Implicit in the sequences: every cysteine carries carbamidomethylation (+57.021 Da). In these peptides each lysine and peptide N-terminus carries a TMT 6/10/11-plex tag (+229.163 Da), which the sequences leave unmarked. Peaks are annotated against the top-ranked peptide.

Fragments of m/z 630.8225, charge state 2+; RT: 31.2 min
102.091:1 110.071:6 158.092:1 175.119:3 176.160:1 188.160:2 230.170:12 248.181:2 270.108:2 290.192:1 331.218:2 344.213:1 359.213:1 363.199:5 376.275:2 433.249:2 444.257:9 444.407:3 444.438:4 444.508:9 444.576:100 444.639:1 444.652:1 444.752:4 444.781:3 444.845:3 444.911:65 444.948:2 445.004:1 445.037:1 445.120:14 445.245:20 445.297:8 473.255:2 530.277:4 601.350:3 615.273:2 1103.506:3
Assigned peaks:
175.119: y1 +R
363.199: y3 +ST
344.213: b1 +N
473.255: b2 +E
530.277: b3 +G
158.092: y1-NH3
615.273: y6-NH3
230.170: tag ion
Match: NEGVPGDSTR [65%]
Precursor neutral mass: 1259.630 Da

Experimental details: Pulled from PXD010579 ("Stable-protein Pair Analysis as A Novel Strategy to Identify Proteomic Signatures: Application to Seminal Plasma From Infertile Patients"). The biological source of the sample is Homo sapiens. Cleavage enzyme: trypsin. Acquisition details: instrument LTQ Orbitrap Velos, fragmentation HCD.